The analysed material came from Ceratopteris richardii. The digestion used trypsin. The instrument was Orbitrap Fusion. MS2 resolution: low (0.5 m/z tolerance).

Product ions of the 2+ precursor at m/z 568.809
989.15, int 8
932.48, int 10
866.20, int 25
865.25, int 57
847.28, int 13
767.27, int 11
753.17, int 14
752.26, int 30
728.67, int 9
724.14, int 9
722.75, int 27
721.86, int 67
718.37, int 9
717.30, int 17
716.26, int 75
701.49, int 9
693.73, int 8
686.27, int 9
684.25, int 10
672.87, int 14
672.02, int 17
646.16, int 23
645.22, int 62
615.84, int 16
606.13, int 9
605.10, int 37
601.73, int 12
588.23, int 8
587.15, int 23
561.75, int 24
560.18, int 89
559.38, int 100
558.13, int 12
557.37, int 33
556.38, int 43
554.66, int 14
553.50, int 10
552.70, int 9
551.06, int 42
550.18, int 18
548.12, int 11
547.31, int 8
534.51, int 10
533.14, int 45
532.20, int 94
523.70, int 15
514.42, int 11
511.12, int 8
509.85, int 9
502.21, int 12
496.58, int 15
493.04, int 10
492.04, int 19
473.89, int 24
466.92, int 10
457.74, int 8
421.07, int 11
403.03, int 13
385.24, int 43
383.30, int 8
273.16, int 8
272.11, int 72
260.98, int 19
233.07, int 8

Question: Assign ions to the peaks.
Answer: y(2) +PR = 272.11; y(3) +I = 385.24; y(4) +F = 532.20; y(5) +I = 645.22; y(6) +A = 716.26; y(8) +SE = 932.48; b(4) = 421.07; b(5) +A = 492.04; b(6) +I = 605.10; b(7) +F = 752.26; b(8) +I = 865.25; y(8)-H2O^2 = 457.74; b(4)-H2O = 403.03; b(6)-H2O = 587.15; b(8)-H2O = 847.28; precursor-H2O^2 = 559.38; b(6)-H2O 13C = 588.23; b(6) 13C = 606.13; y(5) 13C = 646.16; y(6) 13C = 717.30; b(7) 13C = 753.17; b(8) 13C = 866.20

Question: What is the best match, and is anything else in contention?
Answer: FGSEAIFIPR, 99%

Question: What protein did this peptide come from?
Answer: carotenoid 9,10-dioxygenase (KP509_01G061900, A0A8T2VKA3), residues 474 to 483.

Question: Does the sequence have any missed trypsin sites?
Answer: Missed cleavages: none.